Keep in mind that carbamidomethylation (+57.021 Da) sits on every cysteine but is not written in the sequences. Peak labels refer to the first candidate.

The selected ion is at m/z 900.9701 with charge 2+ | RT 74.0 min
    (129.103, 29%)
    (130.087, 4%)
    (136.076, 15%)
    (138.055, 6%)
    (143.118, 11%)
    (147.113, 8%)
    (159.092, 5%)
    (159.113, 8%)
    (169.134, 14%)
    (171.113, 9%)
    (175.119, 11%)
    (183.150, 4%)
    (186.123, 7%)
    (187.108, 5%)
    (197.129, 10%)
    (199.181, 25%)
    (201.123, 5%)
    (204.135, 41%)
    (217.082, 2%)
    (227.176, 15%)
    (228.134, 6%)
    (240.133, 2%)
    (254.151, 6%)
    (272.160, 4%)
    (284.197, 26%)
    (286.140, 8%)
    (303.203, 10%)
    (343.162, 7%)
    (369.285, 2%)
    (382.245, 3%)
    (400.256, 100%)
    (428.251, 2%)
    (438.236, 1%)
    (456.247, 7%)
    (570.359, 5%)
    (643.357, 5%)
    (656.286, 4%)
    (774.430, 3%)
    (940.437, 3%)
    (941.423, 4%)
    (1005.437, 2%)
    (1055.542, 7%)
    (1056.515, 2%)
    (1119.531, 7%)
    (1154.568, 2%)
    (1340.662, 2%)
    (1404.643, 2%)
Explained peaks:
147.113 → y1 +K
204.135 → y2 +G
303.203 → y3 +V
400.256 → y4 +P
570.359 → y6 +GI
1119.531 → y11
227.176 → b2 +IL
284.197 → b3 +G
129.103 → y1-H2O
130.087 → y1-NH3
186.123 → y2-H2O
187.108 → y2-NH3
382.245 → y4-H2O
1340.662 → y14-CH4SO
199.181 → a2
143.118 → int LG-CO
169.134 → int PV-CO
171.113 → int LG
197.129 → int PV
228.134 → int GLG
254.151 → int PVG
286.140 → int LGD
343.162 → int GLGD
Ranked matches:
1) ILGLGDLGCQGM(+15.99)GIPVGK (0.99)
Modified residues: oxidation on M12; Theoretical neutral mass: 1799.9274 Da; Bonds covered: 8 of 17; Precursor neutral mass: 1799.926 Da; Order not shown by the fragments: L4-L7, G8-M12, G13-I14

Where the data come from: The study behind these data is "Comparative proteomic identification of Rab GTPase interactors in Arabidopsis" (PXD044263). The sample was obtained from Arabidopsis thaliana. Conditions of this sample: strain: Col-0; material: roots; treatment: naphthyl acetic acid; dose: 5 µM; time: 3 days after treatment (17 days growth); medium: 0.3x Murashige and Skoog, 1% sucrose, liquid; extract: anti-GFP co-immunoprecipitation of crosslinked microsomes. Protein digestion was performed with trypsin. Data acquired on Q Exactive.